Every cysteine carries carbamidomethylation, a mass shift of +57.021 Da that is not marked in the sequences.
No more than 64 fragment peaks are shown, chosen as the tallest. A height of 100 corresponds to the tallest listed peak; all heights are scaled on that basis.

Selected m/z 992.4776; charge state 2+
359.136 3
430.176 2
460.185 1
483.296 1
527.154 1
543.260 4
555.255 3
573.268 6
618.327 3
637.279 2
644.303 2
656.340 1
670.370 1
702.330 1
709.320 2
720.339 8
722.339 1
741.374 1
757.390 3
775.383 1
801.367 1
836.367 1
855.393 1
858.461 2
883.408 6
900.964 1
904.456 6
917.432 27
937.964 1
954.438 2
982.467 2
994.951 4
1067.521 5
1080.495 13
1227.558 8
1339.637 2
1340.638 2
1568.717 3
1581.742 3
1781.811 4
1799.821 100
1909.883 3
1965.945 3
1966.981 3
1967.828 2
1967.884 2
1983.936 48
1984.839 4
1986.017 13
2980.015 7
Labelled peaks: y6 618.327 | y9 +PSD 917.432 | y10 +Y 1080.495 | y11 +F 1227.558 | y12 +L 1340.638 | y14++ +CT 801.367 | y16 +PT 1799.821 | b5 543.260 | b6 +T 644.303 | b7 +L 757.390 | b8 +F 904.456 | b9 +Y 1067.521 | y16-H2O 1781.811 | p 1983.936 | internal PTC 359.136 | internal PTCT 460.185 | internal PTCTL 573.268 | internal PTCTLF 720.339
Best hit: AIPTCTLFYPSDGVSAER
P(correct): 90%
Also possible: none
Monoisotopic mass: 1982.9408 Da
Error: -0.1 ppm
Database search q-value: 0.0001
Source protein: transketolase (LOC110531297, A0A8K9UFN5)
Location: 480-497
Stretches of unproven order: A1-I2, P3-T4, P10-D12, G13-R18

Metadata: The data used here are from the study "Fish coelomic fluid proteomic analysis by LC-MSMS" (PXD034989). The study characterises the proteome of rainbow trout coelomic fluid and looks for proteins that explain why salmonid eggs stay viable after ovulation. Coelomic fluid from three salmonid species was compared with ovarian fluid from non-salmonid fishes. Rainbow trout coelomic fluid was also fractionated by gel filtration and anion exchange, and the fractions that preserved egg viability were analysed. Cleaved with trypsin. MS/MS acquired on timsTOF Pro.